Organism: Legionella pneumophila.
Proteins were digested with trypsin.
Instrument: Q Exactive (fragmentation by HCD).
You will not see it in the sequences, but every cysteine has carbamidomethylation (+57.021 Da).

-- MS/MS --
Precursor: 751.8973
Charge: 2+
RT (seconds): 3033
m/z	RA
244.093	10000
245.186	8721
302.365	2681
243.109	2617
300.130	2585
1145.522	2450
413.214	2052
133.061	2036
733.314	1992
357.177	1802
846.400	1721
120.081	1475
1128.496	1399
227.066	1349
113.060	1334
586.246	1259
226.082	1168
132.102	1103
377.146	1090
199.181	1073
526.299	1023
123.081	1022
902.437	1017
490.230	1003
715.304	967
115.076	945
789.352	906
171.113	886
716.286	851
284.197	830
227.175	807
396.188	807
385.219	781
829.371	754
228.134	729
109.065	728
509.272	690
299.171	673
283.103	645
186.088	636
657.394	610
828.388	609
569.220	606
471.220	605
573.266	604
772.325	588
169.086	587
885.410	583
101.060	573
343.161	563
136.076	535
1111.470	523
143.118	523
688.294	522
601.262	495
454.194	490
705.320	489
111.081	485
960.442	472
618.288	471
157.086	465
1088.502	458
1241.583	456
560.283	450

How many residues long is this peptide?
Residue count: 13.

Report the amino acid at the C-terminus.
That is leucine or isoleucine (L/I).

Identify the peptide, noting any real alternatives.
DQINDFINQGLLL (high)

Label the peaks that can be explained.
y(1) 132.102, y(2) 245.186, y(6) 657.394, b(2) 244.093, b(3) 357.177, b(4) 471.220, b(5) 586.246, b(6) 733.314, b(7) 846.400, b(8) 960.442, b(9) 1088.502, b(10) 1145.522, y(2)-H2O 227.175, b(2)-H2O 226.082, b(2)-NH3 227.066, b(4)-NH3 454.194, b(5)-NH3 569.220, b(6)-H2O 715.304, b(6)-NH3 716.286, b(7)-H2O 828.388, b(7)-NH3 829.371, b(10)-NH3 1128.496, b(11)-NH3 1241.583, a(6) 705.320, internal-GL-CO 143.118, internal-GL 171.113, internal-QG 186.088, internal-IN 228.134, internal-NQ 243.109, internal-GLL 284.197, internal-QGL 299.171, internal-NQG 300.130, internal-IND 343.161, internal-NDF 377.146, internal-INQG 413.214, internal-INDF 490.230, Imm-F 120.081